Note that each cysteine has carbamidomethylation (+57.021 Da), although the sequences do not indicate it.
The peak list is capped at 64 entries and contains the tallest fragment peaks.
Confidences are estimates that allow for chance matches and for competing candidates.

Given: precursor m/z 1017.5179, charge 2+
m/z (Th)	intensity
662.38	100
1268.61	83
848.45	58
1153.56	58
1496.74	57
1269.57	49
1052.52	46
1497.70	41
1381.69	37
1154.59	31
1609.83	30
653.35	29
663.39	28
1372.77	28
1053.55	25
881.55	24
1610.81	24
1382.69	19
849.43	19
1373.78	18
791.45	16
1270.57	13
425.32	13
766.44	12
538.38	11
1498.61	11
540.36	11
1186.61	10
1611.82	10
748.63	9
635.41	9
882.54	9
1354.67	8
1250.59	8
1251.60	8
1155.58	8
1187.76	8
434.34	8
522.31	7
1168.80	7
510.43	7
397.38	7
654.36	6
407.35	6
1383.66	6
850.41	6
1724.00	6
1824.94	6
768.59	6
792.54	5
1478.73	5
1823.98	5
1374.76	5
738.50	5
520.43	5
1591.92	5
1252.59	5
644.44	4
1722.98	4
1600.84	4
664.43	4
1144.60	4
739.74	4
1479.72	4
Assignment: LPTIIDIDTGFGEPMSATR (0.99)
Modifications: none
Calculated monoisotopic mass: 2033.0139 Da
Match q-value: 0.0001
Residues whose order the peaks leave open: L1-P2, G10-F11, P14-M15, S16-R19
Ions assigned: 662.38 is y6, 1268.61 is y12, 848.45 is y8, 1153.56 is y11, 1496.74 is y14, 1269.57 is y12 isotope, 1052.52 is y10, 1497.70 is y14 isotope, 1381.69 is y13, 1154.59 is y11 isotope, 1609.83 is y15, 653.35 is b6, 663.39 is y6 isotope, 1372.77 is b13, 1053.55 is y10 isotope, 881.55 is b8, 1610.81 is y15 isotope, 1382.69 is y13 isotope, 849.43 is y8 isotope, 1373.78 is b13 isotope, 791.45 is y7, 425.32 is b4, 766.44 is b7, 538.38 is b5, 1186.61 is b11, 635.41 is b6-18, 882.54 is b8 isotope, 1354.67 is b13-18, 1250.59 is y12-18, 1187.76 is b11 isotope, 434.34 is y4, 1168.80 is b11-18, 510.43 is a5, 397.38 is a4, 654.36 is b6 isotope, 407.35 is b4-18, 1824.94 is y17 isotope, 792.54 is y7 isotope, 1478.73 is y14-18, 1823.98 is y17, 738.50 is a7, 520.43 is b5-18, 1591.92 is y15-18, 644.44 is y6-18, 1722.98 is y16, 1600.84 is b15

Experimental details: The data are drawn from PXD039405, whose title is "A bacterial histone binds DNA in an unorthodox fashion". Sample details: organism: Bdellovibrio bacteriovorus; material: cells; extract: sucrose gradient top fraction (soluble cytosolic proteins); method: LTQ Orbitrap Velos, CID, 120 min stepped gradient. Protein digestion was performed with trypsin. How were the ions fragmented? By CID. Fragments were measured at unit resolution, so match them within 0.5 m/z.